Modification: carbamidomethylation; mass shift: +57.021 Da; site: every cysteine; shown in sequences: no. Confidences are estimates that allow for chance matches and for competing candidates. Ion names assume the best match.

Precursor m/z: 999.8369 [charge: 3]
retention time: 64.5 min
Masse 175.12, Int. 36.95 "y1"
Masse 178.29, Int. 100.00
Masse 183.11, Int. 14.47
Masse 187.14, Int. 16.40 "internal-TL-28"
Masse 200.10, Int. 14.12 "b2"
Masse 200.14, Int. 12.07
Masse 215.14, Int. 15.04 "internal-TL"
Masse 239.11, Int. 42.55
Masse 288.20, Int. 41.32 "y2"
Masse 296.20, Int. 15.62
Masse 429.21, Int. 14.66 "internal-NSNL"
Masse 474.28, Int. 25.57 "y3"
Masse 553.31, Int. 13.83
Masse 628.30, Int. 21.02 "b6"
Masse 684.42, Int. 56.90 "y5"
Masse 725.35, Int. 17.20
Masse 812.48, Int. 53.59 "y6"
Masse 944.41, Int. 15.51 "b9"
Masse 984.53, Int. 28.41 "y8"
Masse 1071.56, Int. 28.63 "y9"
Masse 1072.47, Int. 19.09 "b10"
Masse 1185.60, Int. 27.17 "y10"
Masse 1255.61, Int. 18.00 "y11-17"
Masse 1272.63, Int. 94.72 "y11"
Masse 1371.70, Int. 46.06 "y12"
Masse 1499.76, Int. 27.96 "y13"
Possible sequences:
1. AQNSNLNSDQLVTLQVSNSGDQPLWLR (confidence 0.99)
Modifications: none; Elemental formula: C127H205N39O45; Calculated mass: 2996.4952 Da; Precursor mass error: -2.1 ppm; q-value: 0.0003; Source protein: Alpha-2-macroglobulin (yfhM, P76578); Protein's organism: Escherichia coli; Neutral mass: 2996.489 Da

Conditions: Sampled organism(s): Escherichia coli. The study develops and validates false-discovery-rate estimation for protein-protein interactions identified by crosslinking mass spectrometry in E. coli. In this dataset, complexes affinity-purified from E. coli K12 strains with endogenously SPA-tagged RpoB, NusG or YacL were crosslinked with the photoactivatable crosslinker sulfo-SDA. Crosslinked peptides were separated by size exclusion and acquired per fraction in duplicate injections to map the binding site of YacL on RNA polymerase. Experimental condition: run type: fraction series; strain: K12; material: affinity pull-down eluate from cell lysate; genotype: SPA-tagged nusG; treatment: anti-FLAG pull-down, bait NusG; extract: sulfo-SDA crosslinked tryptic peptides, peptide size exclusion fraction; fraction: SEC fraction 08. Proteins were subjected to digestion with trypsin. MS instrument: Orbitrap Fusion Lumos.